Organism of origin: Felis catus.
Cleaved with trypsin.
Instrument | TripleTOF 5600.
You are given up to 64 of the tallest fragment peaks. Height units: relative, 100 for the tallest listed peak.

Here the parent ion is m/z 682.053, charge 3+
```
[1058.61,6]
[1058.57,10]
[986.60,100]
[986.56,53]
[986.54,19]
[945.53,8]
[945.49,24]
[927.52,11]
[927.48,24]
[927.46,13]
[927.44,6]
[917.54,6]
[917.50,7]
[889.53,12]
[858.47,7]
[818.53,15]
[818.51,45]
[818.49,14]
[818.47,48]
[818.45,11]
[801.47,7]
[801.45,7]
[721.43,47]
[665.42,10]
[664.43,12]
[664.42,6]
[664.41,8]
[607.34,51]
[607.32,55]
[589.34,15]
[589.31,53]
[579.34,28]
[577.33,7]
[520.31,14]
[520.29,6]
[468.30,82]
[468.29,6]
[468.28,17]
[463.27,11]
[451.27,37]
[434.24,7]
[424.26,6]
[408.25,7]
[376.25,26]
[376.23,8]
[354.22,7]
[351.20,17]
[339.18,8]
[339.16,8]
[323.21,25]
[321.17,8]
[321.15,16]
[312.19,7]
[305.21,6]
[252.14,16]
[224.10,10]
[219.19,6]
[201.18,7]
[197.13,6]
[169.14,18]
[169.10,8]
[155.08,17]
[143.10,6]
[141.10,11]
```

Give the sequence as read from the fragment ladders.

With m/z 682.053 and charge 3+, the precursor has a neutral mass of 2043.137 Da.

In the y series, reading runs from the C-terminus and begins at water plus a proton (19.018):
y? 468.29: +449.27 = residues not identified by this step
y? 664.41: +196.12 = a gap (could be P + V, in either order)
y? 721.43: +57.02 = G
y? 818.49: +97.06 = P
y? 889.53: +71.04 = A
y? 986.56: +97.03 = P
Subtracting the last y ion from MH+: 1057.58 = residues not identified by this step

b-ion ladder, read starting at the N-terminus, from a single proton (1.007):
b1 376.25: +375.24 = A with the terminal +304.21
b2 463.27: +87.02 = S
b3 520.31: +57.04 = G
b4 607.34: +87.03 = S
b6 801.45: +194.11 = a gap consistent with P + P
b7 858.47: +57.02 = G
b8 945.49: +87.02 = S
b9 1058.57: +113.08 = L/I

Sequence with mass gaps: (itraq8)-ASGS{194.11}GSLPAPG{196.12}{449.27}. Any L could be I.

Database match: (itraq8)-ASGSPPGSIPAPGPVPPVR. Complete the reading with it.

The gap of 194.11 is PP, calculated 194.106.
The gap of 196.12 is PV, calculated 196.121.
The gap of 449.27 is PPVR, calculated 449.275.
Its calculated mass is 2043.142 Da, and the precursor gives 2043.137.

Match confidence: firm, 99%
Marked peaks: y(10) 986.56, b(4)-H2O 589.31, b(4) 607.34, y(7) 721.43, y(4)-NH3 451.27, a(4) 579.34, b(1) 376.25, b(8)-H2O 927.48, b(8) 945.49, internal PGPV 351.20, internal PPG 252.14, y(8) 818.49, b(3) 520.31, y(9) 889.53, b(2) 463.27, b(9) 1058.57, y(6) 664.41, a(8) 917.50, b(6) 801.45, b(7) 858.47, y(8)-NH3 801.47, y(4) 468.29